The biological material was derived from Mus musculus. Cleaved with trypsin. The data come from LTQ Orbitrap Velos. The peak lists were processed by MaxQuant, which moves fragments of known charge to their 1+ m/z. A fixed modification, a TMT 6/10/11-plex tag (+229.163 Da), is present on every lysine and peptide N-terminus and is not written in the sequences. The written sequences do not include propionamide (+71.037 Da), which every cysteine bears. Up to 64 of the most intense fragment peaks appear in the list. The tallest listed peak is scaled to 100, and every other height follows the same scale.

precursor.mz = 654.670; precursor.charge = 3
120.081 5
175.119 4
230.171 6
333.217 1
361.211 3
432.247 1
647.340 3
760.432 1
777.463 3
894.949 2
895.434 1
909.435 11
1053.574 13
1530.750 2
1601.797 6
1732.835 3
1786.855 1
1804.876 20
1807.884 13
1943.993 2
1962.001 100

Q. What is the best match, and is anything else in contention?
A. MAGSAFDFENMKR
Confidence in the match: confident, 99%

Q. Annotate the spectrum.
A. 120.081 [imm F]; 175.119 [y1]; 230.171 [cleaved tag]; 333.217 [a1]; 361.211 [b1]; 432.247 [b2]; 647.340 [b5]; 760.432 [y4-NH3]; 777.463 [y4]; 909.435 [b7]; 1053.574 [y6]; 1530.750 [y11]; 1601.797 [y12]; 1962.001 [precursor]

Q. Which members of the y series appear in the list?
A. y1, y4, y6, y11 and y12.

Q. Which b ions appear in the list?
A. b1, b2, b5 and b7.